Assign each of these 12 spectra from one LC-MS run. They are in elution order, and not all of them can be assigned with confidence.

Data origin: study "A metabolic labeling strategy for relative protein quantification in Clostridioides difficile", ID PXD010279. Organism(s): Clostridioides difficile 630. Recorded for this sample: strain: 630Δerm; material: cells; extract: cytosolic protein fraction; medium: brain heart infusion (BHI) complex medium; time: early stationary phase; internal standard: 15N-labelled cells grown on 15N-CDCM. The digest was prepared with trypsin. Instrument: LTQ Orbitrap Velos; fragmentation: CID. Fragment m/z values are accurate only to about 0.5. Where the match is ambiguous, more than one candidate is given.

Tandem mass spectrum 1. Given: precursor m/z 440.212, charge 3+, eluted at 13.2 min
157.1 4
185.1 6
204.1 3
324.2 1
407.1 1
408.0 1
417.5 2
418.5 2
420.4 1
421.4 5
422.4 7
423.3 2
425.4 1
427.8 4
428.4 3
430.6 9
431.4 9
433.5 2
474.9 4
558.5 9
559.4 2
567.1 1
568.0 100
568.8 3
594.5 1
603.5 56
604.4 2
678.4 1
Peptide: IAGENREETN(deam)GK
Certainty: 0.95
Mods: deamidation on N10 | Formula: C52H87N17O23
Matched peaks: 204.1 y2+, 474.9 y8++, 568.0 y10++, 603.5 y11++, 185.1 b2+, 558.5 b10++, 157.1 a2+

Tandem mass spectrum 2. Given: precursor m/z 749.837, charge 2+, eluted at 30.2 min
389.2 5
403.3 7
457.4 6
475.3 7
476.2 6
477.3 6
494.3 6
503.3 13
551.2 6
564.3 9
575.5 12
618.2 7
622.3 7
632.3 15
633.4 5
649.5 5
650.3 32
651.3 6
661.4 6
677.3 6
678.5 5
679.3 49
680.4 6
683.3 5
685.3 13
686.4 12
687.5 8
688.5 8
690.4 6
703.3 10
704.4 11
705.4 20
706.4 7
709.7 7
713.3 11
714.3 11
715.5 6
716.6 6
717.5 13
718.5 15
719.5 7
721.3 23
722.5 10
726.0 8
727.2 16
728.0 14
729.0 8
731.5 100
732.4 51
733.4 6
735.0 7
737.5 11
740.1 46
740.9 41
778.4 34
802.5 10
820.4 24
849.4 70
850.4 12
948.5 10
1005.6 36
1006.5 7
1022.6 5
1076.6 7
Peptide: GYDSAGVAVN(deam)SSNEK
Certainty: 0.95
Mods: deamidation on N10 | Formula: C61H95N17O27
Matched peaks: 477.3 y4+, 564.3 y5+, 679.3 y6+, 778.4 y7+, 849.4 y8+, 948.5 y9+, 1005.6 y10+, 503.3 y10++, 1076.6 y11+, 494.3 b5+, 551.2 b6+, 650.3 b7+, 721.3 b8+, 820.4 b9+, 1022.6 b11+, 661.4 y6-H2O+, 632.3 b7-H2O+, 703.3 b8-H2O+, 622.3 a7+, 633.4 b7-H2O+ isotope, 651.3 b7+ isotope, 680.4 y6+ isotope, 722.5 b8+ isotope, 850.4 y8+ isotope, 1006.5 y10+ isotope

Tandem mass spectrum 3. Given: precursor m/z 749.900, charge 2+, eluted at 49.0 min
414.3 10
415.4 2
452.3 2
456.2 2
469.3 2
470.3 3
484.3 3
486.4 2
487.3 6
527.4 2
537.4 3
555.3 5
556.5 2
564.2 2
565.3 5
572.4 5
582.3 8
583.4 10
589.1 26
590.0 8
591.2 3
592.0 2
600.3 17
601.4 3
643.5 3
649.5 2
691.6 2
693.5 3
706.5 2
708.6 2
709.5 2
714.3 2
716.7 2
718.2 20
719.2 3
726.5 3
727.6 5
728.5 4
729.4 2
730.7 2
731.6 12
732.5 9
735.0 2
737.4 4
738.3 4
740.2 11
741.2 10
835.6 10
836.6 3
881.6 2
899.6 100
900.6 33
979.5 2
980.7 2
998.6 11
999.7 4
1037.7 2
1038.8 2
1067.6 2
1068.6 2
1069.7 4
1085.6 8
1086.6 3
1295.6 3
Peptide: LN(deam)SNAVPM(ox)QLPIGK
Certainty: 0.70
Alternative assignments: LNSN(deam)AVPM(ox)QLPIGK (0.25)
Positional isomers that this scan does not fully resolve.
Matched peaks for the leading candidate: 414.3 y4+, 527.4 y5+, 899.6 y8+, 998.6 y9+, 1069.7 y10+, 693.5 y13++, 600.3 b6+, 1085.6 b10+, 1295.6 b12+, 881.6 y8-H2O+, 484.3 b5-NH3+, 582.3 b6-H2O+, 583.4 b6-NH3+, 1067.6 b10-H2O+, 1068.6 b10-NH3+, 572.4 a6+, 415.4 y4+ isotope, 601.4 b6+ isotope, 900.6 y8+ isotope, 999.7 y9+ isotope, 1086.6 b10+ isotope

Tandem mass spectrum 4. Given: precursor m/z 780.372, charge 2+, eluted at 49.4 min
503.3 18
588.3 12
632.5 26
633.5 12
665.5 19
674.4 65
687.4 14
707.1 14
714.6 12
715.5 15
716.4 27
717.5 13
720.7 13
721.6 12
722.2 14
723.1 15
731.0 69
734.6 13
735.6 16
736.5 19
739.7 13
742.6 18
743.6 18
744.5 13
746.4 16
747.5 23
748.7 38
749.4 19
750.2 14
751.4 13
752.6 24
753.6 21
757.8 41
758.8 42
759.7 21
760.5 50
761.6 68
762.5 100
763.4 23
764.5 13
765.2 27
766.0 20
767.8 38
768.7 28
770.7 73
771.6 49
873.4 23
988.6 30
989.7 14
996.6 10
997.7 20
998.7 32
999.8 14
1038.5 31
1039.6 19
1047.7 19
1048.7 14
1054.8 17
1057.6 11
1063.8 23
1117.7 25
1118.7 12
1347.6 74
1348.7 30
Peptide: VLN(deam)DEDIQEDIQK
Certainty: 0.95
Mods: deamidation on N3 | Formula: C65H106N16O28
Matched peaks: 503.3 y4+, 632.5 y5+, 760.5 y6+, 873.4 y7+, 988.6 y8+, 1117.7 y9+, 1347.6 y11+, 674.4 y11++, 731.0 y12++, 687.4 b6+, 1057.6 b9+, 633.5 y5+ isotope, 989.7 y8+ isotope, 1118.7 y9+ isotope, 1348.7 y11+ isotope

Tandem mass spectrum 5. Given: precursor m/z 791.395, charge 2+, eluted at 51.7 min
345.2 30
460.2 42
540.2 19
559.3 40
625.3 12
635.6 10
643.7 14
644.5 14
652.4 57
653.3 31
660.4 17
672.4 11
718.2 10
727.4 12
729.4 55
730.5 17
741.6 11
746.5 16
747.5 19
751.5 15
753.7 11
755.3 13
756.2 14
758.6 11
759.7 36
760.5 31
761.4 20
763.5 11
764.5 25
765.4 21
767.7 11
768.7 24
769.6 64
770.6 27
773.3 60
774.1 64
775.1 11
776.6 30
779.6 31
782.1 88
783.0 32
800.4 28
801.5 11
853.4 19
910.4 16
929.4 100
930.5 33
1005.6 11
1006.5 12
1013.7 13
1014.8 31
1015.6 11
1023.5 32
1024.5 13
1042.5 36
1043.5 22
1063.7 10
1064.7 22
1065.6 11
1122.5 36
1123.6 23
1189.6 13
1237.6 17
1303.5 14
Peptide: YVNM(diox)IEAGIVDPTK
Certainty: 0.85
Mods: dioxidation on M4 | Formula: C69H112N16O24S
Matched peaks: 345.2 y3+, 460.2 y4+, 559.3 y5+, 672.4 y6+, 729.4 y7+, 800.4 y8+, 929.4 y9+, 1042.5 y10+, 660.4 y12++, 540.2 b4+, 853.4 b7+, 910.4 b8+, 1023.5 b9+, 1122.5 b10+, 1237.6 b11+, 625.3 a5+, 730.5 y7+ isotope, 801.5 y8+ isotope, 930.5 y9+ isotope, 1043.5 y10+ isotope, 1123.6 b10+ isotope

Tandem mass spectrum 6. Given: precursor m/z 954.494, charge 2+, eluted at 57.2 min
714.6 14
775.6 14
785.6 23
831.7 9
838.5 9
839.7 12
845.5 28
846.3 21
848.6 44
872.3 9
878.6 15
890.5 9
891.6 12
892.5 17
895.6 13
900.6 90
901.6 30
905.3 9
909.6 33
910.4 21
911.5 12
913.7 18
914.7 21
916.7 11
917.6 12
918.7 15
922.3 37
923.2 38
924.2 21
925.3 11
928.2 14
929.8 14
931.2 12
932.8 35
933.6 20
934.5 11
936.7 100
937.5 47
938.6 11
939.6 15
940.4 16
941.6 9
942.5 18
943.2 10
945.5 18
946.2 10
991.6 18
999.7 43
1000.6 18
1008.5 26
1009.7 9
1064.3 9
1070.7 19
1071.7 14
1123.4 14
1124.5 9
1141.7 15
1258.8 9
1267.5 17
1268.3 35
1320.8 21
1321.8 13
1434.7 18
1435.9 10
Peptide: IVNM(diox)NYAAVDAGINALVK
Certainty: 0.40
Matched peaks: 714.6 y7+, 785.6 y8+, 900.6 y9+, 999.7 y10+, 1070.7 y11+, 1141.7 y12+, 848.6 y16++, 838.5 b7+, 909.6 b8+, 1008.5 b9+, 892.5 b8-NH3+, 991.6 b9-NH3+, 901.6 y9+ isotope, 910.4 b8+ isotope, 1000.6 y10+ isotope, 1009.7 b9+ isotope, 1071.7 y11+ isotope

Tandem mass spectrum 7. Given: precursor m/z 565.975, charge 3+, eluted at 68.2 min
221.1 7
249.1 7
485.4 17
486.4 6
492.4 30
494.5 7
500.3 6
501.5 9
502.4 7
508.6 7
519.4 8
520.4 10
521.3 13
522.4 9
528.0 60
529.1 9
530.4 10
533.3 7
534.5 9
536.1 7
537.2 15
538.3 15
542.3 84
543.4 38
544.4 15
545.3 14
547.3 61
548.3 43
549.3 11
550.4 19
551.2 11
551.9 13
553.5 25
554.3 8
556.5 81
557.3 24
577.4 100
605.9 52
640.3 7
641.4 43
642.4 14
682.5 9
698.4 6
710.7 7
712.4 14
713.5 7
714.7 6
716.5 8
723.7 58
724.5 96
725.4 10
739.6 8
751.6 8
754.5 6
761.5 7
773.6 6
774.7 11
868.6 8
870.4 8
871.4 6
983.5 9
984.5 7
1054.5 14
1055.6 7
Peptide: NQNDLIDGLAVGPLGAK via the M+1 peak
Certainty: 0.90
Mods: none | Formula: C73H123N21O25
Matched peaks: 485.4 y5+, 542.3 y6+, 641.4 y7+, 712.4 y8+, 698.4 b6+, 870.4 b8+, 983.5 b9+, 492.4 b9++, 1054.5 b10+, 528.0 b10++, 577.4 b11++, 605.9 b12++, 739.6 b15++, 486.4 y5+ isotope, 543.4 y6+ isotope, 642.4 y7+ isotope, 713.5 y8+ isotope, 984.5 b9+ isotope, 1055.6 b10+ isotope

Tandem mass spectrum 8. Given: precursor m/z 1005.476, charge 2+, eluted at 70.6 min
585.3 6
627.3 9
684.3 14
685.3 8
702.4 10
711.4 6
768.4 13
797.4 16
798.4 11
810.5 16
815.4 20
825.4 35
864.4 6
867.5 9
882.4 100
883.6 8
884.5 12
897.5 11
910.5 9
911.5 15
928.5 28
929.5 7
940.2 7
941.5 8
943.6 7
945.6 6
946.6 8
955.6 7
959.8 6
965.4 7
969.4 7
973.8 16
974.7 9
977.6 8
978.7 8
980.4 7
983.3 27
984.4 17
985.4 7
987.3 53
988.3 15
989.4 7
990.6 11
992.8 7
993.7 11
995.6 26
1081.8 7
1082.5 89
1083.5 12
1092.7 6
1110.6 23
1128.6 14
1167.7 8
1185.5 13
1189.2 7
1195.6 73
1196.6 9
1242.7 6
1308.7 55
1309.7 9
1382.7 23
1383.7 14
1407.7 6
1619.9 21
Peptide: EFNPDVIISIGGGSAM(diox)DAGK
Certainty: 0.85
Mods: dioxidation on M16 | Formula: C85H136N22O32S
Matched peaks: 711.4 y7+, 768.4 y8+, 825.4 y9+, 882.4 y10+, 995.6 y11+, 1082.5 y12+, 1195.6 y13+, 1308.7 y14+, 1407.7 y15+, 1619.9 y17+, 810.5 y17++, 867.5 y18++, 702.4 b6+, 815.4 b7+, 928.5 b8+, 1128.6 b10+, 1242.7 b12+, 864.4 y10-H2O+, 585.3 b5-H2O+, 684.3 b6-H2O+, 797.4 b7-H2O+, 910.5 b8-H2O+, 911.5 b8-NH3+, 1110.6 b10-H2O+, 1167.7 b11-H2O+, 883.6 y10+ isotope, 929.5 b8+ isotope, 1083.5 y12+ isotope, 1196.6 y13+ isotope, 1309.7 y14+ isotope

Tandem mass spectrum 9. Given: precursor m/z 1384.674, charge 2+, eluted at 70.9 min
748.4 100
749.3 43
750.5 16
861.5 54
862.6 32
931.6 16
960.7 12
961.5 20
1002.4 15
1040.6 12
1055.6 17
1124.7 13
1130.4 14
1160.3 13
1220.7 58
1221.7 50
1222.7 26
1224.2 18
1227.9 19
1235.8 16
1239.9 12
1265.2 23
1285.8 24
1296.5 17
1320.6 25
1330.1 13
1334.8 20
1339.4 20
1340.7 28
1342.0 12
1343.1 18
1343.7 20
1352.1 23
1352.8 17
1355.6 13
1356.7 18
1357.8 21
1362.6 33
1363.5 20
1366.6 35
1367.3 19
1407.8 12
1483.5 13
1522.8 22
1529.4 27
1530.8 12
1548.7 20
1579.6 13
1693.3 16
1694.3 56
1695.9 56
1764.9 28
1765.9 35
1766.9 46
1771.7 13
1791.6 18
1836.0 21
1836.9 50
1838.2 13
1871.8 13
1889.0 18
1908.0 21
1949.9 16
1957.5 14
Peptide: GVESQGM(ox)ILAAGDDGEPYVLPFTQ(deam)GAK via the M+1 peak
Certainty: 0.80
Matched peaks: 961.5 y9+, 1124.7 y10+, 1221.7 y11+, 1407.8 y13+, 1522.8 y14+, 1765.9 y17+, 1836.9 y18+, 1949.9 y19+, 931.6 b9+, 1002.4 b10+, 1055.6 b11-H2O+, 1889.0 b19-NH3+, 1222.7 y11+ isotope, 1766.9 y17+ isotope

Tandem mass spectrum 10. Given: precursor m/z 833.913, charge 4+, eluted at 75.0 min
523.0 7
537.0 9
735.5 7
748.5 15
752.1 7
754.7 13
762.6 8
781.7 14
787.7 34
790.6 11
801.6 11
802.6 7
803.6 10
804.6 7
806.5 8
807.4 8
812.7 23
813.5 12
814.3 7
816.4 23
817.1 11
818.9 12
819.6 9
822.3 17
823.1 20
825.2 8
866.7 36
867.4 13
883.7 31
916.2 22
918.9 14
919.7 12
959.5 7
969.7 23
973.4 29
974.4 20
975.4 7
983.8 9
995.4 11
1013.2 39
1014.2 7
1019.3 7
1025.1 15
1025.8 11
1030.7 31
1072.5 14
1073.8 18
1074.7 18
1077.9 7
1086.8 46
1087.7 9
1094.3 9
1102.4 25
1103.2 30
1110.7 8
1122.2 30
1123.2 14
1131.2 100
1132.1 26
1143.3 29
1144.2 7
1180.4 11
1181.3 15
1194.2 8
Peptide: LM(ox)DGKEIGIVGGSNN(deam)VSSQIENQLADIDKDR
Certainty: 0.40
Alternative assignments: LM(ox)DGKEIGIVGGSN(deam)NVSSQIENQLADIDKDR (0.30); LM(ox)DGKEIGIVGGSNNVSSQIEN(deam)QLADIDKDR (0.05)
Positional isomers that this scan does not fully resolve.
Matched peaks for the leading candidate: 823.1 y14++, 866.7 y15++, 916.2 y16++, 1030.7 y18++, 735.5 y20+++, 1131.2 y21++, 754.7 y21+++, 787.7 y22+++, 825.2 y23+++, 1025.1 y29+++, 803.6 b7+, 1072.5 b10+, 537.0 b10++, 752.1 b15++, 801.6 b16++, 973.4 b9+ or y17++

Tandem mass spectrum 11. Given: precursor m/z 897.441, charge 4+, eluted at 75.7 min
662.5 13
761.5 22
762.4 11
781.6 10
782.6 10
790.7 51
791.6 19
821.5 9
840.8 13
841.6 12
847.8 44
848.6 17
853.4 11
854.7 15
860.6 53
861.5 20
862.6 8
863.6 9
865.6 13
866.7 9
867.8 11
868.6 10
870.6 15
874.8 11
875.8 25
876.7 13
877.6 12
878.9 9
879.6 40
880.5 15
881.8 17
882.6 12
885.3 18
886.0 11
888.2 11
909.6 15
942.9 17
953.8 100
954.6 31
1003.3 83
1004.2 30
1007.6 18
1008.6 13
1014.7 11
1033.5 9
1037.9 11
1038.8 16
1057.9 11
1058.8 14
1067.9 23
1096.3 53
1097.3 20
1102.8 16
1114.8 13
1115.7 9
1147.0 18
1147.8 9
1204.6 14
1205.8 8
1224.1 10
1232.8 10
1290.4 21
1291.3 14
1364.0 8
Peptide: VKDGDFVVFNGDTGEVIVN(deam)PDEETINKYTELK via the M+1 peak
Certainty: 0.45
Alternative assignments: VKDGDFVVFN(deam)GDTGEVIVNPDEETINKYTELK via the M+1 peak (0.35); VKDGDFVVFNGDTGEVIVNPDEETIN(deam)KYTELK via the M+1 peak (0.10)
Matched peaks for the leading candidate: 781.6 y6+, 953.8 y16++, 1096.3 y19++, 1204.6 y21++, 1290.4 y23++, 1364.0 y24++, 662.5 b6+, 761.5 b7+, 860.6 b8+, 1007.6 b9+, 840.8 b16++, 790.7 y13++ or b15++, 762.4 b7+ isotope, 861.5 b8+ isotope

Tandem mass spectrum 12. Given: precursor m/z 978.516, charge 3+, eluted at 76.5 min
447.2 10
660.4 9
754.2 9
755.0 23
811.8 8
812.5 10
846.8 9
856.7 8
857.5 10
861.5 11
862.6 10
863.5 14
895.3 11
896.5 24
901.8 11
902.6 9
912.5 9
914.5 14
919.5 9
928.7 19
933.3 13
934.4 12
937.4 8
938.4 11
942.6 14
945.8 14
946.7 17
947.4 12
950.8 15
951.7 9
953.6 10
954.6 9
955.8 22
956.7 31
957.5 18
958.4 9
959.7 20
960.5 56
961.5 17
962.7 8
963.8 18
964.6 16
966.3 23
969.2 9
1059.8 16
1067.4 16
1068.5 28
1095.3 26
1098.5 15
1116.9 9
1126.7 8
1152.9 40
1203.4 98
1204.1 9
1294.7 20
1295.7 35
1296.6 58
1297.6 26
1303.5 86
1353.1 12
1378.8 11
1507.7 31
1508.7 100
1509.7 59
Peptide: DLVSLTDANVIVSGGLGLGGPEGFEM(ox)LKK via the M+1 peak
Certainty: 0.80
Alternative assignments: DLVSLTDAN(deam)VIVSGGLGLGGPEGFEM(ox)LKK (0.10)
A deamidated peptide is hard to tell from a heavier isotope of the unmodified one.
Matched peaks for the leading candidate: 1378.8 y13+, 896.5 y18++, 1059.8 y21++, 1095.3 y22++, 1152.9 y23++, 1203.4 y24++, 1303.5 y26++, 1353.1 y27++, 912.5 b9-NH3+, 959.7 b21-H2O++